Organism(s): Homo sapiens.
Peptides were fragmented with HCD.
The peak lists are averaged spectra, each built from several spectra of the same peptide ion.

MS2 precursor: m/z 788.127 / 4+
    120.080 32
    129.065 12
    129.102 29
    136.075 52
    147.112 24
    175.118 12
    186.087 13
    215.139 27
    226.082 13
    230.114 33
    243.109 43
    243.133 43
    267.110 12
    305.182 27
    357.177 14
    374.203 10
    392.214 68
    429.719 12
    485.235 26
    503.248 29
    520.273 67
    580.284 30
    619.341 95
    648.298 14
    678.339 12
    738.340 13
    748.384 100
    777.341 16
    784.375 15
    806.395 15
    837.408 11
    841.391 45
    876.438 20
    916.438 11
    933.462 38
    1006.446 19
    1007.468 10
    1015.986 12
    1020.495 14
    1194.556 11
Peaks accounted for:
m/z 129.102: y(1)-H2O
m/z 136.075: immonium Y
m/z 147.112: y(1)
m/z 186.087: internal-GQ
m/z 215.139: a(2)
m/z 230.114: internal-TQ
m/z 243.109: internal-NQ
m/z 243.133: b(2)
m/z 267.110: internal-EH
m/z 305.182: y(3)
m/z 357.177: b(3)
m/z 374.203: y(4)-H2O
m/z 392.214: y(4)
m/z 429.719: y(8)-H2O++
m/z 485.235: b(4)
m/z 503.248: y(5)-NH3
m/z 520.273: y(5)
m/z 619.341: y(6)
m/z 648.298: b(5)
m/z 748.384: y(7)
m/z 777.341: b(6)
m/z 876.438: y(8)
m/z 916.438: y(9)-NH3
m/z 933.462: y(9)
m/z 1006.446: b(8)
m/z 1007.468: y(19)-NH3++
m/z 1015.986: y(19)++
m/z 1020.495: y(10)
m/z 1194.556: y(12)
Ranking:
- IENQYETQITQIEHEVSSSGQEVQSSAK [99%]
Molecular formula: C131H209N37O53
Protein's organism: Homo sapiens